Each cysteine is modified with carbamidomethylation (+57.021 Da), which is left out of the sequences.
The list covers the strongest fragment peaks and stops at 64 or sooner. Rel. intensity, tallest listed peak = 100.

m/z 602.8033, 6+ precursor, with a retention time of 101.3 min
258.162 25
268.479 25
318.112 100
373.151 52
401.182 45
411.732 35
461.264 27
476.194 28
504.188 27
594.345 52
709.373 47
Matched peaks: {"y7^2": 411.732, "y8^2": 461.264, "y5": 594.345, "y6": 709.373}
Best candidate: ALHDNFSIKEGLM(ox)TTIHAYTGDQMVLDGPHRK
Estimated confidence: very low
Runners-up: ALHDNFSIKEGLMTTIHAYTGDQM(ox)VLDGPHRK, very low
The fragments leave the site open.
Measured neutral mass: 3610.776 Da

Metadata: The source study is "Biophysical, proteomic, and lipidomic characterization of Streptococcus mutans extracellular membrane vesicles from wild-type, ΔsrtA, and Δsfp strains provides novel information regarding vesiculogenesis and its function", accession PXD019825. Sample: Streptococcus mutans serotype C. Sample conditions: material: cytoplasmic membrane; medium: Terleckyj defined medium; genotype: sfp deletion. Proteins were digested with trypsin. For these measurements the instrument was Q Exactive HF.